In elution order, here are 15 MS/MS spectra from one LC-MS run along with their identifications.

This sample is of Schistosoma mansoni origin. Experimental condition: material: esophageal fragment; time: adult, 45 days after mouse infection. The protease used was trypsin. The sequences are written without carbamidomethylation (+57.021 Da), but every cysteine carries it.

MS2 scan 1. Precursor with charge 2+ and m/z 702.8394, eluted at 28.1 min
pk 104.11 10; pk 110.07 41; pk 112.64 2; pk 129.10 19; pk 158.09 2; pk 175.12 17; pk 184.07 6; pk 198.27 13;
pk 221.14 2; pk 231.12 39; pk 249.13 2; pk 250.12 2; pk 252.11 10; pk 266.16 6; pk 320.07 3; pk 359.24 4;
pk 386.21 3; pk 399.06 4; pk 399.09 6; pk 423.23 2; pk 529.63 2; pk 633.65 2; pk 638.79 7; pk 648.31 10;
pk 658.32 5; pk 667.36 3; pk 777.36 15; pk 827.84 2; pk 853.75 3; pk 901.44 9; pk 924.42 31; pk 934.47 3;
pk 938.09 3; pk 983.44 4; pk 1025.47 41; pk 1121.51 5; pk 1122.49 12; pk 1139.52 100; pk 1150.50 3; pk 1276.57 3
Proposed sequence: KHNTFECELAR
Posterior probability: 99%
Mods: only the fixed ones; Bonds covered: 8 of 10; Stretches of unproven order: C7-E8, L9-A10
Explained peaks:
Imm-H 110.07
y1-NH3 158.09
y1 175.12
b2-NH3 249.13
int. HN 252.11
b2 266.16
y3 359.24
y10++ 638.79
y5 648.31
y6 777.36
y7 924.42
y8 1025.47
y9-H2O 1121.51
y9-NH3 1122.49
y9 1139.52
y10 1276.57

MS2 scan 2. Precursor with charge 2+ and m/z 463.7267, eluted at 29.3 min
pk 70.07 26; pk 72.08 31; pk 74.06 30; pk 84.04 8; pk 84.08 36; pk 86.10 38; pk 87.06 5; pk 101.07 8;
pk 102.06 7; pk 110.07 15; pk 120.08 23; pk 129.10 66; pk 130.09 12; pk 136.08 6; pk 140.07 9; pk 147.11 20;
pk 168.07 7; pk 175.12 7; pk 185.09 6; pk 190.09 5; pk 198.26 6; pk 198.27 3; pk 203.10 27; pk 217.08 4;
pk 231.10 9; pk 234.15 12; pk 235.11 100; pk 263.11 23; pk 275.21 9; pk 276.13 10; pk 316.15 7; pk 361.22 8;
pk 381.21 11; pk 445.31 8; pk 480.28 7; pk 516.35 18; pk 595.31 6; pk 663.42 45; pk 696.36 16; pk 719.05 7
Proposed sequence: TETDVFSK
Posterior probability: 99%
Mods: none; Bonds covered: 6 of 7; Stretches of unproven order: T1-E2
Explained peaks:
Imm-V 72.08
a1 74.06
Imm-E-H2O 84.04
Imm-K-NH3 84.08
Imm-E 102.06
Imm-F 120.08
y1-H2O 129.10
y1-NH3 130.09
y1 147.11
a2 203.10
b2 231.10
y2 234.15
int. TDV 316.15
y3 381.21
y4 480.28
y5 595.31
y6 696.36

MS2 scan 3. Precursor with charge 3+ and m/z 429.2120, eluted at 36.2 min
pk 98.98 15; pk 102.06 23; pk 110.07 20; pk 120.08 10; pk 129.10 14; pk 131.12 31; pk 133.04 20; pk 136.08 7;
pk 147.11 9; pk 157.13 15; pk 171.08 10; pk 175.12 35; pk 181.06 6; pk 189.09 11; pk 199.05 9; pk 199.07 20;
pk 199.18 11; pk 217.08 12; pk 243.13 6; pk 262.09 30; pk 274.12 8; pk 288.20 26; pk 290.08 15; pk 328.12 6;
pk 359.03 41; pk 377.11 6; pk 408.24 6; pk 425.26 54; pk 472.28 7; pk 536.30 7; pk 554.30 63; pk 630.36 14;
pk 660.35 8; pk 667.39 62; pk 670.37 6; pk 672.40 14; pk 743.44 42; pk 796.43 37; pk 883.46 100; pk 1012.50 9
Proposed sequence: LCESELEHLR
Posterior probability: 99%
Mods: only the fixed ones; Bonds covered: 8 of 9; Stretches of unproven order: L1-C2
Explained peaks:
Imm-E 102.06
Imm-H 110.07
Imm-C(cam) 133.04
y1 175.12
int. ES-CO 189.09
int. ES-H2O 199.07
int. ES 217.08
int. EL 243.13
int. CE-CO 262.09
b2 274.12
y2 288.20
int. CE 290.08
int. CES 377.11
y3-NH3 408.24
y3 425.26
y4-H2O 536.30
y4 554.30
y5 667.39
y6 796.43
y7 883.46
y8 1012.50

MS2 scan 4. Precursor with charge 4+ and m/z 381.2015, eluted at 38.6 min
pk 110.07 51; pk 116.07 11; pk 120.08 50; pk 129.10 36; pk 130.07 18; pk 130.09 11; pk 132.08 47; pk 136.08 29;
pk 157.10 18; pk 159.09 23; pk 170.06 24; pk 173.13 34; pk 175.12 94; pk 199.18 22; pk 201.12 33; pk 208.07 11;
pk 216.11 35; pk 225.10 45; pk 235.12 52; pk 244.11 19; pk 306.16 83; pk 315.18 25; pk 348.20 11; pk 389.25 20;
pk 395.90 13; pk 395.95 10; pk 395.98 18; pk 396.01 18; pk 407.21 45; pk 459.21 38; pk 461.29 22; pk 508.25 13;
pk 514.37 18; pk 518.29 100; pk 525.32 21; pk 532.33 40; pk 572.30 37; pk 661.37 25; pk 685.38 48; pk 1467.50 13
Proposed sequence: SHPHLLITDTTMR
Posterior probability: 99%
Mods: none; Bonds covered: 8 of 12; Stretches of unproven order: S1-H2, P3-H4, I7-D9
Explained peaks:
Imm-H 110.07
y1 175.12
b2 225.10
y2 306.16
int. PHL 348.20
y3 407.21
b4 459.21
int. PHLL 461.29
y4 508.25
b5 572.30
b6 685.38

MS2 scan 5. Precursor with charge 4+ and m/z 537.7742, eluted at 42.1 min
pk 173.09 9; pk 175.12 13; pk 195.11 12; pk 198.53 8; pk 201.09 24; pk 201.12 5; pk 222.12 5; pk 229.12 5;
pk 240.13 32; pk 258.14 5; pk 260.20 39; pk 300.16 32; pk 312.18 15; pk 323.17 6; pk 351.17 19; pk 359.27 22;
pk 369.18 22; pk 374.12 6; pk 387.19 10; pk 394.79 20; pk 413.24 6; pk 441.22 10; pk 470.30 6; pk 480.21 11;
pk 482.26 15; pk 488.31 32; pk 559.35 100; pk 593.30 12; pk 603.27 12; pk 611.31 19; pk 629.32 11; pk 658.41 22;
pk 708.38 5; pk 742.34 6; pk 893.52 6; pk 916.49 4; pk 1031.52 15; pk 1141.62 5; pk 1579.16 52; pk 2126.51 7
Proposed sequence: EKELEMQTKDEEVAEVLK
Posterior probability: 99%
Mods: none; Bonds covered: 9 of 17; Stretches of unproven order: E1-K2, L4-E5, M6-K9, D10-E12, L17-K18
Explained peaks:
int. AE-CO 173.09
int. AE 201.09
int. EV-CO 201.12
int. EV 229.12
b2-H2O 240.13
b2 258.14
y2 260.20
int. EVA 300.16
y3 359.27
b3-H2O 369.18
int. DEE 374.12
b3 387.19
int. AEVL 413.24
y4-H2O 470.30
b4-H2O 482.26
y4 488.31
y5 559.35
b5-H2O 611.31
b5 629.32
y6 658.41
b6-H2O 742.34
y9 1031.52
y10-H2O 1141.62

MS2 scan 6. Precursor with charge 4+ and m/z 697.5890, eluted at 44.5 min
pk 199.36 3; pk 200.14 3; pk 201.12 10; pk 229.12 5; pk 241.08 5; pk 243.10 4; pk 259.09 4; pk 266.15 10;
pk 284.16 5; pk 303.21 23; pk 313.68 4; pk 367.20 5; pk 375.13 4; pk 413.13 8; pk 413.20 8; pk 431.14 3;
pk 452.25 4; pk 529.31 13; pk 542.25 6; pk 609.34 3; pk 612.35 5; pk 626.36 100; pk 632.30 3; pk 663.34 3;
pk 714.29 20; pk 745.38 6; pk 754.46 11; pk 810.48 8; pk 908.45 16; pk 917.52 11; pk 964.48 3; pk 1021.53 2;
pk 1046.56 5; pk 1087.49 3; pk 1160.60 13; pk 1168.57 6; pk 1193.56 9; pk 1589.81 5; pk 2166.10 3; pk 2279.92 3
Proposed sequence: [Acetyl]-AEPSVEEGDLESDVKNEYKPPEKR
Posterior probability: 90%
Mods: acetylation on the N-terminus; Bonds covered: 9 of 23; Stretches of unproven order: A1-E2, P3-E11, S12-K15, P21-E22, K23-R24
Explained peaks:
int. VE-CO 201.12
int. VE 229.12
int. EE-H2O 241.08
b2 243.10
int. EE 259.09
int. PSV-H2O 266.15
int. PSV 284.16
y2 303.21
y5++ 313.68
int. EPSV 413.20
int. EEGD 431.14
int. KPPE 452.25
y4 529.31
int. PSVEE 542.25
y5-NH3 609.34
y5 626.36
y6 754.46
y7 917.52
y8 1046.56
y9 1160.60
y13 1589.81

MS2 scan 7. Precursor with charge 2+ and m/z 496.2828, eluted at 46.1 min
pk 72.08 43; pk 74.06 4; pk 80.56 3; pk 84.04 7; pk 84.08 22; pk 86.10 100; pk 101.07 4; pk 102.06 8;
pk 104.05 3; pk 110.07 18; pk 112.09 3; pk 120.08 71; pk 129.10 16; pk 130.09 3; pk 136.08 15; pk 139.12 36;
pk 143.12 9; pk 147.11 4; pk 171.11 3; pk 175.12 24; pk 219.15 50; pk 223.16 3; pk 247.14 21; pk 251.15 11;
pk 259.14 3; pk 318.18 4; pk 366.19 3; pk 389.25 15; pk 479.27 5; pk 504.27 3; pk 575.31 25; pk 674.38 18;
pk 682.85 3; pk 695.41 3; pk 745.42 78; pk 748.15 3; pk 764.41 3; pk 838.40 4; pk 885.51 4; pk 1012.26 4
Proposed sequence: FVAVADLTR
Posterior probability: 99%
Mods: none; Bonds covered: 6 of 8; Stretches of unproven order: F1-V2, L7-T8
Explained peaks:
Imm-V 72.08
Imm-T 74.06
Imm-L/I 86.10
Imm-R-NH3 112.09
Imm-F 120.08
int. VA-CO 143.12
int. VA 171.11
y1 175.12
a2 219.15
b2 247.14
y2-NH3 259.14
b3 318.18
y3 389.25
y4 504.27
y5 575.31
y6 674.38
y7 745.42

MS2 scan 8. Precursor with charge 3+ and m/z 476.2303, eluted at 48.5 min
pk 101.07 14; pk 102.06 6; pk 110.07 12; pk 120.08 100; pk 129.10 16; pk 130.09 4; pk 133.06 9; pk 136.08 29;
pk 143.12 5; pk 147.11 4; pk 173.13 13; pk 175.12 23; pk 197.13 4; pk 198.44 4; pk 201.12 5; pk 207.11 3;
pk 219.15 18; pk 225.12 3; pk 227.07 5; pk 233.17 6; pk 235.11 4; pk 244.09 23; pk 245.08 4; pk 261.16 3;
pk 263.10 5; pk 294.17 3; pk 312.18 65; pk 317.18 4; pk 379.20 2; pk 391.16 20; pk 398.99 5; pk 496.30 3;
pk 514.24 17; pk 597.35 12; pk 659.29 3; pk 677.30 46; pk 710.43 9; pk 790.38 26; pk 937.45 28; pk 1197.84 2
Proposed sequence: VFDQFLYSDHR
Posterior probability: 99%
Mods: none; Bonds covered: 6 of 10; Stretches of unproven order: V1-Q4, S8-D9
Explained peaks:
Imm-Q 101.07
Imm-H 110.07
Imm-F 120.08
Imm-Y 136.08
y1 175.12
a2 219.15
int. FL-CO 233.17
int. FD-CO 235.11
int. DQ 244.09
int. FL 261.16
int. FD 263.10
y2-H2O 294.17
y2 312.18
int. FDQ 391.16
y4 514.24
y5-H2O 659.29
y5 677.30
y6 790.38
y7 937.45

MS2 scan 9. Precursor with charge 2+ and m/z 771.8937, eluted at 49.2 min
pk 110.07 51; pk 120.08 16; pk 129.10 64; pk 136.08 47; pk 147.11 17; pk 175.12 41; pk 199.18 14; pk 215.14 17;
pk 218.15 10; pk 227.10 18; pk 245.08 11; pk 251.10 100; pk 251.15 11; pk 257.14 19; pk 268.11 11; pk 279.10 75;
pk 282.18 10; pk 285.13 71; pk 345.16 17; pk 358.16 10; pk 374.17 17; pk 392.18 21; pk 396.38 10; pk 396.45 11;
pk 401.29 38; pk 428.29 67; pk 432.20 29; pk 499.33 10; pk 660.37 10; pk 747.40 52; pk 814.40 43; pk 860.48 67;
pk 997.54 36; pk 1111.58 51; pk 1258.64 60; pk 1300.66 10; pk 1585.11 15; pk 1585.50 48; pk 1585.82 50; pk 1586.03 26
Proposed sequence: FHFNHLSSGDLLR
Posterior probability: 99%
Mods: none; Bonds covered: 8 of 12; Stretches of unproven order: F1-H2, S8-D10
Explained peaks:
Imm-H 110.07
Imm-F 120.08
y1 175.12
int. HL 251.15
a2 257.14
b2 285.13
y3 401.29
b3 432.20
y6 660.37
y7 747.40
y8 860.48
y9 997.54
y10 1111.58
y11 1258.64

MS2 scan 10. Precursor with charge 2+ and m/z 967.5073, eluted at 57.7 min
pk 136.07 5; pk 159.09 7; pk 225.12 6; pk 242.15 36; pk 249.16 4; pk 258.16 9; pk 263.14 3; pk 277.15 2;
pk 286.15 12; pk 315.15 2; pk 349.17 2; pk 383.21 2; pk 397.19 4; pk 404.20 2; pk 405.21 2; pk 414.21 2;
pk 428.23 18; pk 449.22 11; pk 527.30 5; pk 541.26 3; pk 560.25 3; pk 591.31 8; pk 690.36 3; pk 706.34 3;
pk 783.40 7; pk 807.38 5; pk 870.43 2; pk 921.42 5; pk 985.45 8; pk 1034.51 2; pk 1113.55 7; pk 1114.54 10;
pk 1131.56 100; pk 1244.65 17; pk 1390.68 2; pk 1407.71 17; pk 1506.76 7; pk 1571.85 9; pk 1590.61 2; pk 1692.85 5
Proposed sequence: LQWVYIPLNTDNKSDK
Posterior probability: 99%
Mods: none; Bonds covered: 11 of 15; Stretches of unproven order: L1-Q2, N12-K13, S14-K16
Explained peaks:
Imm-Y 136.07
Imm-W 159.09
b2-NH3 225.12
b2 242.15
int. YI-CO 249.16
int. WV-CO 258.16
int. VY 263.14
int. YI 277.15
int. WV 286.15
int. QW 315.15
y3 349.17
int. QWV 414.21
b3 428.23
int. WVY 449.22
b4 527.30
int. PLNTD 541.26
y5 591.31
b5 690.36
y6 706.34
y7 807.38
y8 921.42
y9 1034.51
y10-H2O 1113.55
y10-NH3 1114.54
y10 1131.56
y11 1244.65
y12-NH3 1390.68
y12 1407.71
y14 1692.85

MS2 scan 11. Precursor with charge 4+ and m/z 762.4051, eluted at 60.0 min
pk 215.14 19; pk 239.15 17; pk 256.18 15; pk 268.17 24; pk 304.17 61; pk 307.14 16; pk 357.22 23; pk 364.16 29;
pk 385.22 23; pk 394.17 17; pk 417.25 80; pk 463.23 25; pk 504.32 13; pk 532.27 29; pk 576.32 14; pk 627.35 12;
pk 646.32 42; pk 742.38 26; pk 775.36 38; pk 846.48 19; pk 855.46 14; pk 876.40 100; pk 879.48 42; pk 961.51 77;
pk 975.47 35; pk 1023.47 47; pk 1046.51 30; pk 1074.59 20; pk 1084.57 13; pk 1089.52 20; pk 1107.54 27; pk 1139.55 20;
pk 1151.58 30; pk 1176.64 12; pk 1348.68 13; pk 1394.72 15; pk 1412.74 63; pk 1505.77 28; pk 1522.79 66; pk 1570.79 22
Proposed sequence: FGVLPEHVPTVGCLKPGIVAVTENDGNVK
Posterior probability: 90%
Mods: only the fixed ones; Bonds covered: 11 of 28; Stretches of unproven order: F1-V3, P5-V8, P9-V11, G12-K15, P16-V19, D25-K29
Explained peaks:
int. PGI 268.17
b3 304.17
int. PEH 364.16
b4 417.25
int. PEHV 463.23
y5 532.27
y6 646.32
y7 775.36
y8 876.40
y9 975.47
y10 1046.51
y21++ 1084.57
b11 1176.64
y14-H2O 1394.72
y14 1412.74
Further peaks fit a co-eluting peptide: IITHPNFNGNTLDNDIMLIK (3+), giving y4 504.32, y7 846.48, y8 961.51, y9 1074.59

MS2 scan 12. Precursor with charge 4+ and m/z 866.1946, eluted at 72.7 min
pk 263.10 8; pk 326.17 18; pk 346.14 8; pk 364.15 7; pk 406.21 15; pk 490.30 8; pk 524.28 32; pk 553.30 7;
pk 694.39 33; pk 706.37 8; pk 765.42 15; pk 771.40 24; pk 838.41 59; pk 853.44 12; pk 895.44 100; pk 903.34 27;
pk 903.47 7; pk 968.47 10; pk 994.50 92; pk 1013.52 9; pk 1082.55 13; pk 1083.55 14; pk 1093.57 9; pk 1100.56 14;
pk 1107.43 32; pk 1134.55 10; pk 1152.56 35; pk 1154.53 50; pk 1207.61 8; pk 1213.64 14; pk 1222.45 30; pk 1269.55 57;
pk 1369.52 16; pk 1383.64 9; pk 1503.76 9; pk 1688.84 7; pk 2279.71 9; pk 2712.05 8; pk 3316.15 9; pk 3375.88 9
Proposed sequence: SYPHVVRWYTTIANQPEVLNVVGPSTFCVK
Posterior probability: 90%
Mods: only the fixed ones; Bonds covered: 8 of 29; Stretches of unproven order: S1-I12, A13-N14, Q15-L19, P24-F27, C28-K30
Explained peaks:
int. PEV 326.17
y3 406.21
int. PEVLN 553.30
y7 838.41
y8 895.44
y9 994.50
y10 1093.57
y11 1207.61
b12 1503.76
b14 1688.84
Further peaks fit a co-eluting peptide: RPSTTVEIESLIDGEDFSETLTR (3+), giving y4 490.30, y6 706.37, b7 771.40, y7 853.44, y8 968.47, b9 1013.52, b10 1100.56, y10 1154.53, b11 1213.64, y11 1269.55

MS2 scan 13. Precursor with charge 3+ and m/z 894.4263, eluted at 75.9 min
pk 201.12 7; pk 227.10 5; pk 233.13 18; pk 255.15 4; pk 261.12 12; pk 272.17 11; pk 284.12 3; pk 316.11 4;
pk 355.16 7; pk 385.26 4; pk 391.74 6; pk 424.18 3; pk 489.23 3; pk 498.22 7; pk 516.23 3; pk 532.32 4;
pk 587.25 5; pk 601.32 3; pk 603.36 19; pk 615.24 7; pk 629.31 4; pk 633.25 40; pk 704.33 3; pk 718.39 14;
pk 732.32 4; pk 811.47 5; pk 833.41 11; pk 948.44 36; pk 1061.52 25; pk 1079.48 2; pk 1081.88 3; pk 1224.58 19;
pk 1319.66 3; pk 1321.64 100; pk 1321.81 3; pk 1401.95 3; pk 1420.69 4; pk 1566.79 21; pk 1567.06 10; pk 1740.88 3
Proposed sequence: SLEEGIPEGAYDVPYIDDDAFLPR
Posterior probability: 99%
Mods: none; Bonds covered: 13 of 23; Stretches of unproven order: S1-L2, E3-G5, P7-V13, P23-R24
Explained peaks:
b2 201.12
int. PE 227.10
int. PY-CO 233.13
y2-NH3 255.15
int. PY 261.12
y2 272.17
int. PEG 284.12
int. EEG 316.11
int. PEGA 355.16
y3 385.26
int. PYID 489.23
b5-H2O 498.22
b5 516.23
y4 532.32
a6 601.32
y5 603.36
b6 629.31
int. PEGAYD 633.25
y6 718.39
y7 833.41
y8 948.44
y9 1061.52
y10 1224.58
y11 1321.64

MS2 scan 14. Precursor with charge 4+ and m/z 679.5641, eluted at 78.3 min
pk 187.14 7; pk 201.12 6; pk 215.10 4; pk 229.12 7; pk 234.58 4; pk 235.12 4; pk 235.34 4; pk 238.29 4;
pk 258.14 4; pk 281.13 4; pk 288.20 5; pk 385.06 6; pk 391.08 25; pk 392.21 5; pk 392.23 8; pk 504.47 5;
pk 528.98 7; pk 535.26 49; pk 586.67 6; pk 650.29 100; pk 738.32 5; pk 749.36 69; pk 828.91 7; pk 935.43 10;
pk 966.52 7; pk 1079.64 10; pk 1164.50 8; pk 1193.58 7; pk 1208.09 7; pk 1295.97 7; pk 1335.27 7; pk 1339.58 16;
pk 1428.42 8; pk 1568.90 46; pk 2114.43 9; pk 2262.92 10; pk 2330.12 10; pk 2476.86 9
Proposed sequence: LANTPHTDTWSDVIDNWVDSSWR
Posterior probability: 90%
Mods: none; Bonds covered: 6 of 22; Stretches of unproven order: L1-D12, V13-I14, D15-N16, S20-R23
Explained peaks:
int. ID-CO 201.12
int. DV 215.10
int. ID 229.12
int. PH 235.12
y4 535.26
y5 650.29
y6 749.36
y7 935.43
y9 1164.50
b12 1339.58

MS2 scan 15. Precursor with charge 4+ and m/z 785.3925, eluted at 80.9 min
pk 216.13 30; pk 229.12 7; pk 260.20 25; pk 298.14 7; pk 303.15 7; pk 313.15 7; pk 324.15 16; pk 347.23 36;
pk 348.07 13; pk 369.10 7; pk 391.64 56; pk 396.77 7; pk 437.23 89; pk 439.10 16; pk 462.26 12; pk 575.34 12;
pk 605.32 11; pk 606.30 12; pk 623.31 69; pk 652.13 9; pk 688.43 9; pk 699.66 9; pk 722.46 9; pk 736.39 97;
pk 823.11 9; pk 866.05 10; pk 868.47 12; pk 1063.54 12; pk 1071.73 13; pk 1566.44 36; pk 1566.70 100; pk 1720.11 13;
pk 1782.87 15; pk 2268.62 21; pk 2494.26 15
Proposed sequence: LWHWIPATGQTVDETHSCIMSIIDSKL
Posterior probability: 90%
Mods: only the fixed ones; Bonds covered: 8 of 26; Stretches of unproven order: L1-H3, P6-S21, K26-L27
Explained peaks:
int. SK 216.13
int. ID 229.12
y2 260.20
int. WH 324.15
y3 347.23
b3 437.23
y4 462.26
y5 575.34
b4 623.31
y6 688.43
b5 736.39